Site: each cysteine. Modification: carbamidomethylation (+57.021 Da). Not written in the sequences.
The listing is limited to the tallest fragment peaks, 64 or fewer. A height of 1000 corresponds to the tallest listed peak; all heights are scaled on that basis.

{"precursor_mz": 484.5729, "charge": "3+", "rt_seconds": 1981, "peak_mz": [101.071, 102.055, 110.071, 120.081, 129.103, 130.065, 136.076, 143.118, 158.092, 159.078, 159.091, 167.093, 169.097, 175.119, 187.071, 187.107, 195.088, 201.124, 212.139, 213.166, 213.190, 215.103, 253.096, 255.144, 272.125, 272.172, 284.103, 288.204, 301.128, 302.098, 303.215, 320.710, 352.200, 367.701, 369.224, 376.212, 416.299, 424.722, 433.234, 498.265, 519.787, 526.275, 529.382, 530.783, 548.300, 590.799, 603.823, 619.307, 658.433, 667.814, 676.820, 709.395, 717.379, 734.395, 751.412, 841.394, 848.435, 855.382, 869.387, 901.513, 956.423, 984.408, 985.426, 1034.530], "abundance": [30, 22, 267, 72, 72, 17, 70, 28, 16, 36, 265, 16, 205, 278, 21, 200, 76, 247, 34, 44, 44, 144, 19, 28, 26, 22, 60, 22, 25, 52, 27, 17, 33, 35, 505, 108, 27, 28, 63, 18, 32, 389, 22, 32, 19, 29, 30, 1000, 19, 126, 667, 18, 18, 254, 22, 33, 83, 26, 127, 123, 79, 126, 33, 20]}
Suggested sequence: VDGEWNPREPPR
Reliability: high, 99%
Calculated monoisotopic mass: 1450.6953 Da; Error: +1.1 ppm; Source protein: Sushi, von Willebrand factor type A, EGF and pentraxin domain-containing protein 1 (DPMN_153624, A0A9D4J685); Measured neutral mass: 1450.697 Da; Order taken from the database: P7-R8
Assigned peaks:
  102.06 E immonium
  158.09 y1-NH3
  159.08 internal-GE-CO
  159.09 W immonium
  175.12 y1
  187.07 internal-GE
  187.11 a2
  215.10 b2
  255.14 y2-NH3
  272.13 b3
  272.17 y2
  301.13 internal-WN
  302.10 internal-DGE
  352.20 y3-NH3
  367.70 y6-NH3^2
  369.22 y3
  376.21 y6^2
  424.72 y7-NH3^2
  433.23 y7^2
  498.27 y4
  526.28 y8^2
  590.80 y9^2
  619.31 y10^2
  667.81 y11-H2O^2
  676.82 y11^2
  734.40 y6-NH3
  751.41 y6
  848.44 y7-NH3

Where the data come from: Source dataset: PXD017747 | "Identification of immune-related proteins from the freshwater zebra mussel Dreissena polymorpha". The sample material stems from Dreissena polymorpha. The peptides result from digestion with trypsin. Acquisition instrument: Q Exactive HF.